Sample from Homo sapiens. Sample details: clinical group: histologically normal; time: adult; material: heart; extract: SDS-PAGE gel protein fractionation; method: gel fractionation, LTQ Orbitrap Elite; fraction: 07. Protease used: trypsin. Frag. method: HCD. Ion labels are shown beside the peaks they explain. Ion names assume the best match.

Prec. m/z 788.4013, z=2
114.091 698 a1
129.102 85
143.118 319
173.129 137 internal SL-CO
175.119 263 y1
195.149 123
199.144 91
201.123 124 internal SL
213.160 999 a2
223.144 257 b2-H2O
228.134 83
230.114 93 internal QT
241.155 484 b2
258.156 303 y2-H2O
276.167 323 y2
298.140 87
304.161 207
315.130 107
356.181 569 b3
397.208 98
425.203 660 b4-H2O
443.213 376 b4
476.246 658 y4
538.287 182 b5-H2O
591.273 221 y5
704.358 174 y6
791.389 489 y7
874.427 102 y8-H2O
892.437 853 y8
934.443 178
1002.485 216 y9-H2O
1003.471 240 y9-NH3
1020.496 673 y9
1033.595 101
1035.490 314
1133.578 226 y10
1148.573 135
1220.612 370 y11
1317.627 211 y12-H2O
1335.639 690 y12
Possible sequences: {"(+42.01)-VVDSLQTSLDAETR": 0.99}
Modified residues: acetylation on the N-terminus | Elemental formula: C65H110N18O27 | Calculated mass: 1574.7788 Da | Precursor mass error: +5.9 ppm | Bonds covered: 11 of 13 | Observed mass: 1574.788 Da | Residues whose order the peaks leave open: V1-V2, A11-E12